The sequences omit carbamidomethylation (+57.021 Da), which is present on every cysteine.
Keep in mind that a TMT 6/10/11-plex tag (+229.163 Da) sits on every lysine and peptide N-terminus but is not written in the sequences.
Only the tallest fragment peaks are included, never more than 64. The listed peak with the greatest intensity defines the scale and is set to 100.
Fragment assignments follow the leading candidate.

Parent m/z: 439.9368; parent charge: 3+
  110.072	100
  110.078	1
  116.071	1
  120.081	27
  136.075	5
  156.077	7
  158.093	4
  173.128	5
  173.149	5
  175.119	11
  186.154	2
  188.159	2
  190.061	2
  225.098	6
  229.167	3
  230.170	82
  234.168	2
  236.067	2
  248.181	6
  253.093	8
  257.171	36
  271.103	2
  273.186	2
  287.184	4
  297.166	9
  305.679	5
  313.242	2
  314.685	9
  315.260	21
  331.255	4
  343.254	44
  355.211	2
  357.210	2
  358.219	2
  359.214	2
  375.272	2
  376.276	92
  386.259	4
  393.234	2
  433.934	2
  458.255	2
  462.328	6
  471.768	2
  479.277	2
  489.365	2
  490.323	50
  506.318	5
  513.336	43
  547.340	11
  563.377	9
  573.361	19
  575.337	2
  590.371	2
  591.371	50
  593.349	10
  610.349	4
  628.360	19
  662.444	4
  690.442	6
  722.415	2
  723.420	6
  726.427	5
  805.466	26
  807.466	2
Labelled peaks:
- imm. H, 110.072
- y1, 376.276
- tag ion, 230.170
- b2, 490.323
- b3, 591.371
- b1, 343.254
- y2, 513.336
- y2++, 257.171
- imm. F, 120.081
- b5, 805.466
- a1, 315.260
- b3-H2O, 573.361
- y3, 628.360
- y3++, 314.685
- a3, 563.377
- internal-N(deam)H, 253.093
- b4, 690.442
- internal-N(deam)H-CO, 225.098
- a2, 462.328
- y3-H2O, 610.349
- a4, 662.444
- b6++, 471.768
- y6-H2O++, 479.277
- precursor-H2O+++, 433.934
Best match: IFTVN(deam)HK
Assignment confidence: 0.99
Other possibilities: none close
Modified residues: deamidation on N5
Chemical formula: C56[13C]8H102N12[15N]2O15
Calculated mass: 1316.7858 Da
Mass error: +2.1 ppm
Share of listed intensity explained: 82%
Protein's organism: Homo sapiens

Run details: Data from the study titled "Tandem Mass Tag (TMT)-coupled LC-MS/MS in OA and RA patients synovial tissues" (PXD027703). The sample was taken from Homo sapiens. Sample details: run type: fraction series; material: synovial tissue; mixed groups: rheumatoid arthritis pools and osteoarthritis pools; extract: high pH reversed-phase peptide fraction. The protease used was trypsin. Peptides were fragmented with HCD and the spectra were recorded on Q Exactive.